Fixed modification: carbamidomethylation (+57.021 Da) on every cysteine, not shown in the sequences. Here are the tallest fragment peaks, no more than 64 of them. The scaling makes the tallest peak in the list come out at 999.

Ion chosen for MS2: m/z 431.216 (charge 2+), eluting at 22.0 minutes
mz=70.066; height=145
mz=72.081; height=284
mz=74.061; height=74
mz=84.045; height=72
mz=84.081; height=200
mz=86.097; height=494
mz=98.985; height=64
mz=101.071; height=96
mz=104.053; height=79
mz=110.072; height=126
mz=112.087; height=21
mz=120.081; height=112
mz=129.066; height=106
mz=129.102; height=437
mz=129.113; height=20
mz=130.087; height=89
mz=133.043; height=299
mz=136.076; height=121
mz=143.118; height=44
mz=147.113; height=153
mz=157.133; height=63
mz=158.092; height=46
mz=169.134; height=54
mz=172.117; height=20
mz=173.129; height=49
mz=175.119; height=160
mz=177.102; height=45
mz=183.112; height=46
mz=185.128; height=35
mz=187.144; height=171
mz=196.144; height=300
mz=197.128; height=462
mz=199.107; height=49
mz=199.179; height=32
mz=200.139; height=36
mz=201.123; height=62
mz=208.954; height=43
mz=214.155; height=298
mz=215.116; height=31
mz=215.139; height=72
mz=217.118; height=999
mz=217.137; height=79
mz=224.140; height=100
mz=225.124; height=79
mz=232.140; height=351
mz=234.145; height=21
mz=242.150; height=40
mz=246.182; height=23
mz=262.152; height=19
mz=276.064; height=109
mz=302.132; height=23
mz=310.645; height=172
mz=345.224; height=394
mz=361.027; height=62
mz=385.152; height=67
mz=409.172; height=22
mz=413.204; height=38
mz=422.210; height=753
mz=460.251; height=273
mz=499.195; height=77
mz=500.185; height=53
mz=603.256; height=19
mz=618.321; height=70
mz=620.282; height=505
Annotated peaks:
ion	m/z
imm Q-NH3	84.045
imm L/I	86.097
a(1)	101.071
imm R-NH3	112.087
imm R	129.113
imm C(cam)	133.043
y(1)-NH3	158.092
y(1)	175.119
a(2)	214.155
y(2)-NH3	215.116
b(2)-H2O	224.140
b(2)-NH3	225.124
y(2)	232.140
b(2)	242.150
CD internal	276.064
y(5)-NH3²⁺	302.132
y(5)²⁺	310.645
y(3)	345.224
b(3)-NH3	385.152
parent-H2O²⁺	422.210
y(4)	460.251
b(4)-H2O	499.195
b(4)-NH3	500.185
y(5)-NH3	603.256
y(5)	620.282
Best hit: QICDIGR (prob. 0.99)
Mods: only the fixed ones
Calculated mass: 860.4174 Da
Bond coverage: 5 of 6
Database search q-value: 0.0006
Precursor neutral mass: 860.417 Da

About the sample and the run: Enzyme used for proteolysis: trypsin.